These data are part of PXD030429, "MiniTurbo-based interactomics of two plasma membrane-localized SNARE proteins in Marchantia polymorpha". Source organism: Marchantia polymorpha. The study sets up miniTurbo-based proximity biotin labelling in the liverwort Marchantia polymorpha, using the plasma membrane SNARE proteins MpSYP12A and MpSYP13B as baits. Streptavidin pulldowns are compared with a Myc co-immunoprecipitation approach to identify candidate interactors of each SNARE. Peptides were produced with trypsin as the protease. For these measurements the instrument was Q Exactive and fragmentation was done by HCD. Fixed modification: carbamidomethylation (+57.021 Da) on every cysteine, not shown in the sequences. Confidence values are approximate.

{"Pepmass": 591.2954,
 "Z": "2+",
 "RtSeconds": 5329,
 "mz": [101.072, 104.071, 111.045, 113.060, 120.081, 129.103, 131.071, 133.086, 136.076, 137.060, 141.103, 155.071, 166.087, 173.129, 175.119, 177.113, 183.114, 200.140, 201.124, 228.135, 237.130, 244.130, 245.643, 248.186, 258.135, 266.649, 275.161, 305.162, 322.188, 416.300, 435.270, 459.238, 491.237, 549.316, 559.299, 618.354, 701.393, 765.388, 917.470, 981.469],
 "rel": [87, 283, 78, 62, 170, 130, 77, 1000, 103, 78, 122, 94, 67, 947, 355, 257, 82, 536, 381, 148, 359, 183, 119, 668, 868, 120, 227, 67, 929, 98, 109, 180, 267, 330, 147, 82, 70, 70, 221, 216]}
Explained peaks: a2 (173.129) | y1 (175.119) | b2-18 (183.114) | b2 (201.124) | y3 (416.300) | y8-64(2+) (459.238) | y8(2+) (491.237) | prec-64(2+) (559.299) | y5 (618.354) | y6-64 (701.393) | y6 (765.388) | y8-64 (917.470) | y8 (981.469)
Peptide call: TVTDM(ox)SDKLR (confidence 99%)
Chemical formula: C47H84N14O19S
Precursor error: +0.4 ppm
Matched intensity: 30%
Backbone bonds with an ion: 5 of 9
Species: Marchantia polymorpha
Precursor neutral mass: 1180.576 Da